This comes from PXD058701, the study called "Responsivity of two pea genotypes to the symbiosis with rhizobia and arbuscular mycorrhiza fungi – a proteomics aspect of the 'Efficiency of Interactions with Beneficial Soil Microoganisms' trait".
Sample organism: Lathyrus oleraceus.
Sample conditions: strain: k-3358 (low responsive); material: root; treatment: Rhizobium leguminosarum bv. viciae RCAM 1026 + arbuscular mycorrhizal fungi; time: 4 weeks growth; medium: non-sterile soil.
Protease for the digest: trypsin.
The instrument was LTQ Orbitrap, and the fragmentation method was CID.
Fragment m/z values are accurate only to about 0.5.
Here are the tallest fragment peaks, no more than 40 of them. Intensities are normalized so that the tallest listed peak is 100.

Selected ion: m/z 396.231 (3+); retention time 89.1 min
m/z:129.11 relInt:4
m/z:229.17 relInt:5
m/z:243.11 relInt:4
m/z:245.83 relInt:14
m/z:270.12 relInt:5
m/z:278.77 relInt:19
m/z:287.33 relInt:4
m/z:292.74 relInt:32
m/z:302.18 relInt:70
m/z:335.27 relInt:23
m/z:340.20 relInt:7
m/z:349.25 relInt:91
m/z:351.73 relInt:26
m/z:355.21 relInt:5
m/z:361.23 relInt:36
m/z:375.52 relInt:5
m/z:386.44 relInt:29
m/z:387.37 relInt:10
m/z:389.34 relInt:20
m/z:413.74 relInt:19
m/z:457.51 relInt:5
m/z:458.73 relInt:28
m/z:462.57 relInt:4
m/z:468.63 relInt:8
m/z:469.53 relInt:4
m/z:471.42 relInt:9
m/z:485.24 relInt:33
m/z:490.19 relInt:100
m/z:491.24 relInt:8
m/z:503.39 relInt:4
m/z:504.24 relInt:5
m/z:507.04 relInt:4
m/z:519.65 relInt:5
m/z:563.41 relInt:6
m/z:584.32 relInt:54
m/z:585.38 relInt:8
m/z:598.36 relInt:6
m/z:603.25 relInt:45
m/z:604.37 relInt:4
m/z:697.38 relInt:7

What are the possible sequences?
TKGVVVLEDAR, probability 99%

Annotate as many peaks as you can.
229.17 [y2-NH3+], 243.11 [b5++], 245.83 [y4++], 270.12 [b3-NH3+], 292.74 [b6++], 302.18 [y5++], 340.20 [b7-H2O++], 349.25 [b7++], 351.73 [y6++], 361.23 [y3+], 413.74 [b8++], 471.42 [b9++], 485.24 [b5+], 490.19 [y4+], 491.24 [y4+ isotope], 584.32 [b6+], 585.38 [b6+ isotope], 603.25 [y5+], 604.37 [y5+ isotope], 697.38 [b7+]